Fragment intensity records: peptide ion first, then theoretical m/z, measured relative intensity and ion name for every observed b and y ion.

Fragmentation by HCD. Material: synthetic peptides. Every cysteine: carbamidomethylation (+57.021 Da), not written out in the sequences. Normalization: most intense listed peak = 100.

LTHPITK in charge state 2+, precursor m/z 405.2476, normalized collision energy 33
'458.297' '100' = y4
'248.160' '57' = y2
'147.113' '32' = y1
'298.182' '26' = y5++
'352.198' '21' = b3
'449.251' '13' = b4
'595.356' '13' = y5
'696.404' '13' = y6
'348.706' '10' = y6++
'361.245' '10' = y3
'215.139' '9' = b2
'562.335' '6' = b5

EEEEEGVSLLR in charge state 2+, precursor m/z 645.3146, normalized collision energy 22
'488.319' '100' = y4
'644.409' '99' = y6
'773.452' '47' = y7
'259.092' '41' = b2
'1031.537' '33' = y9
'902.494' '28' = y8
'288.203' '17' = y2
'388.135' '17' = b3
'516.272' '15' = y9++
'587.388' '14' = y5
'401.287' '13' = y3
'175.119' '11' = y1
'646.220' '8' = b5
'517.178' '7' = b4
'802.310' '7' = b7
'703.242' '4' = b6
'451.751' '3' = y8++
'580.793' '2' = y10++
'889.342' '2' = b8

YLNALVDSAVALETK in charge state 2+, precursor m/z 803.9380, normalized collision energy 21
'1032.557' '100' = y10
'933.489' '73' = y9
'575.319' '42' = b5
'462.235' '39' = b4
'1145.641' '31' = y11
'1330.721' '26' = y13
'674.387' '25' = b6
'561.324' '22' = y5
'277.155' '18' = b2
'377.203' '18' = y3
'660.393' '15' = y6
'818.462' '15' = y8
'391.198' '13' = b3
'1046.552' '11' = b10
'248.160' '10' = y2
'1216.678' '8' = y12

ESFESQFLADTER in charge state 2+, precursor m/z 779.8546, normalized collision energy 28
'851.426' '100' = y7
'1066.516' '100' = y9
'591.273' '81' = y5
'704.357' '80' = y6
'520.236' '42' = y4
'979.484' '40' = y8
'1195.559' '38' = y10
'405.209' '33' = y3
'364.150' '23' = b3
'175.119' '13' = y1
'217.082' '13' = b2
'1342.627' '11' = y11
'493.193' '10' = b4
'708.284' '6' = b6
'304.162' '5' = y2
'671.817' '4' = y11++
'855.352' '4' = b7
'580.225' '3' = b5
'968.436' '2' = b8

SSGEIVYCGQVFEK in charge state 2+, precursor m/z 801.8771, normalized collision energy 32
'1030.466' '100' = y8
'361.135' '84' = b4
'1129.535' '71' = y9
'867.403' '45' = y7
'423.224' '40' = y3
'707.372' '32' = y6
'474.219' '28' = b5
'522.292' '21' = y4
'1242.619' '19' = y10
'175.071' '14' = b2
'232.093' '14' = b3
'147.113' '11' = y1
'276.155' '11' = y2
'573.288' '9' = b6
'650.351' '4' = y5
'515.737' '3' = y8++
'1428.683' '3' = y12
'736.351' '2' = b7
'1371.661' '1' = y11

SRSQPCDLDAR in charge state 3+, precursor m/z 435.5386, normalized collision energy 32
'459.231' '100' = b4
'246.156' '78' = y2
'589.294' '47' = y5
'361.183' '24' = y3
'474.267' '21' = y4
'749.325' '18' = y6
'331.172' '10' = b3
'175.119' '9' = y1
'423.692' '9' = y7++
'831.341' '9' = b7
'278.646' '8' = b5++
'244.140' '7' = b2
'846.377' '6' = y7
'556.284' '5' = b5
'230.119' '3' = b4++
'716.314' '2' = b6
'181.095' '1' = y3++

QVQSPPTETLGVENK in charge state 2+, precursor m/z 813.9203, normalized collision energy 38
'1184.616' '100' = y11
'228.134' '57' = b2
'592.812' '57' = y11++
'261.156' '54' = y2
'546.288' '54' = y5
'1087.563' '47' = y10
'356.193' '37' = b3
'760.420' '34' = y7
'390.198' '28' = y3
'659.372' '28' = y6
'147.113' '18' = y1
'1271.648' '17' = y12
'990.510' '16' = y9
'544.285' '14' = y10++
'889.463' '14' = y8
'489.267' '11' = y4
'443.225' '7' = b4

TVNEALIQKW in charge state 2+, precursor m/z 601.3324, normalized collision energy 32
'201.123' '100' = b2
'333.192' '98' = y2
'1001.541' '70' = y8
'461.251' '50' = y3
'574.335' '41' = y4
'758.456' '35' = y6
'687.419' '29' = y5
'205.097' '27' = y1
'315.166' '27' = b3
'515.246' '13' = b5
'887.499' '13' = y7
'628.330' '10' = b6
'741.414' '6' = b7
'1100.610' '2' = y9

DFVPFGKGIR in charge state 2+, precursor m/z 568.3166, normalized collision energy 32
'774.462' '100' = y7
'387.735' '63' = y7++
'263.103' '56' = b2
'530.341' '11' = y5
'677.409' '10' = y6
'437.269' '9' = y8++
'362.171' '5' = b3
'873.531' '4' = y8
'175.119' '3' = y1
'339.208' '3' = y6++
'345.224' '2' = y3

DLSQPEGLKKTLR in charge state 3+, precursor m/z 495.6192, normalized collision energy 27
'628.870' '100' = y11++
'521.324' '82' = y9++
'229.118' '17' = b2
'1041.641' '7' = y9
'585.354' '5' = y10++
'316.150' '3' = b3
'408.277' '2' = y7++
'517.346' '2' = y4
'815.546' '2' = y7
'175.119' '1' = y1
'472.798' '1' = y8++
'645.441' '1' = y5

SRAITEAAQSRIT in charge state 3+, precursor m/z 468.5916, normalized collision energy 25
'604.341' '100' = y5
'476.283' '92' = y4
'365.198' '68' = b7++
'729.389' '61' = b7
'658.352' '60' = b6
'675.378' '36' = y6
'586.313' '31' = b11++
'329.680' '27' = b6++
'302.674' '26' = y5++
'338.193' '25' = y6++
'400.717' '25' = b8++
'642.855' '21' = b12++
'428.262' '18' = b4
'120.066' '17' = y1
'800.426' '16' = b8
'529.309' '14' = b5
'389.251' '12' = y3
'746.416' '12' = y7
'373.711' '8' = y7++
'265.158' '7' = b5++
'233.150' '4' = y2
'464.746' '3' = b9++
'244.140' '2' = b2
'315.178' '2' = b3
'508.262' '2' = b10++
'875.458' '2' = y8